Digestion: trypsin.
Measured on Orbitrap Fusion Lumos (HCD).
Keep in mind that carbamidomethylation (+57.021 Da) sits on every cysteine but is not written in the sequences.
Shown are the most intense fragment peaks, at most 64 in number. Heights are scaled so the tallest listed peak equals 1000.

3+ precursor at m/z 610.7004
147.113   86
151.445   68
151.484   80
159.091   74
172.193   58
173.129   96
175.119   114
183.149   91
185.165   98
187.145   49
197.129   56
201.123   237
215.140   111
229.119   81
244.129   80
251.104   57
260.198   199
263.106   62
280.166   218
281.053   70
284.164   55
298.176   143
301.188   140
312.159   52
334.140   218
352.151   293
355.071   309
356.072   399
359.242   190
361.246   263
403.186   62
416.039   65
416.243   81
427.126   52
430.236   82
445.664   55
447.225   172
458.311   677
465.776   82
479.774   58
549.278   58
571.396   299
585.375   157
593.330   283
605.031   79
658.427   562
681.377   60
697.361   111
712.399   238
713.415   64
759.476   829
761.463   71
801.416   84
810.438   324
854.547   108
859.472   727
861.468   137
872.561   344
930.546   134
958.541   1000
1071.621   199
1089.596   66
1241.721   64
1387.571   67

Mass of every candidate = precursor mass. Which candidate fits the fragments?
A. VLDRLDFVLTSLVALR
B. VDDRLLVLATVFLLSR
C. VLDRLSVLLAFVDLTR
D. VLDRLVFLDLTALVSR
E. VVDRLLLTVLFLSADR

Candidate A. b and y ions that find a matching peak: 13 for A, 2 for B, 1 for C, 3 for D and 1 for E.

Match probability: 99%
Annotated peaks: 175.119 -> y_1, 359.242 -> y_3, 458.311 -> y_4, 571.396 -> y_5, 658.427 -> y_6, 759.476 -> y_7, 872.561 -> y_8, 712.399 -> b_6, 859.472 -> b_7, 430.236 -> b_7++, 958.541 -> b_8, 479.774 -> b_8++, 1071.621 -> b_9, 854.547 -> y_8-H2O, 185.165 -> a_2, 930.546 -> a_8, 605.031 -> p-NH3+++, 173.129 -> internal-SL-CO, 187.145 -> internal-LT-CO, 197.129 -> internal-LT-H2O, 201.123 -> internal-SL, 215.140 -> internal-LT, 229.119 -> internal-LD, 263.106 -> internal-DF